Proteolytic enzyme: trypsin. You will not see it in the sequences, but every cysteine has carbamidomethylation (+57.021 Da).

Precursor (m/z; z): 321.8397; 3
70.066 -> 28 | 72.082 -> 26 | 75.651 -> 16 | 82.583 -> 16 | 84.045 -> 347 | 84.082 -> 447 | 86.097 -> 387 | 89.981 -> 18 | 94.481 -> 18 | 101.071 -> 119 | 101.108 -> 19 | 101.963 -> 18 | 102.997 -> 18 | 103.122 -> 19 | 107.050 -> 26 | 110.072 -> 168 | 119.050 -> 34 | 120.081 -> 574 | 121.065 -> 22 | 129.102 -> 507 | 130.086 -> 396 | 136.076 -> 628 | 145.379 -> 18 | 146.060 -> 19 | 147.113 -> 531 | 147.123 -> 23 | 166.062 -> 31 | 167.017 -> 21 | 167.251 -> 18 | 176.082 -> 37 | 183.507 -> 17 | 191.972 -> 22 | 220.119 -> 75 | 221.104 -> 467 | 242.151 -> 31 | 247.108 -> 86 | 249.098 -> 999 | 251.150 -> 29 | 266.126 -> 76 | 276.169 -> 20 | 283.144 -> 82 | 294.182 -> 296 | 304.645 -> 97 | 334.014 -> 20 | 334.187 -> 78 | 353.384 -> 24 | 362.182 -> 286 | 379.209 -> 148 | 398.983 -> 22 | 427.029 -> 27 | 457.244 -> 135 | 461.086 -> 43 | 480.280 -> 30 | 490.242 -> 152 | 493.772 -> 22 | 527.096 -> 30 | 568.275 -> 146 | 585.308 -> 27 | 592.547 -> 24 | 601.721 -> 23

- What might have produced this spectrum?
  - QHIQYFK	0.95

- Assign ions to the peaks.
  84.045 immonium Q-NH3; 84.082 immonium K-NH3; 86.097 immonium L/I; 101.071 a1; 101.108 immonium K; 110.072 immonium H; 120.081 immonium F; 129.102 y1-H2O; 130.086 y1-NH3; 136.076 immonium Y; 147.113 y1; 242.151 int(IQ); 249.098 b2-NH3; 251.150 int(HI); 266.126 b2; 276.169 y2-H2O; 294.182 y2; 362.182 b3-NH3; 379.209 b3; 457.244 y3; 490.242 b4-NH3; 568.275 y4-NH3; 585.308 y4

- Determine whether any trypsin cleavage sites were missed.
  Zero.

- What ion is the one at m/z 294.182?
  The peak at m/z 294.182 is the ion y2, which here means the last 2 residues (FK), charge 1+.

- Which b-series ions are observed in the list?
  b2 and b3.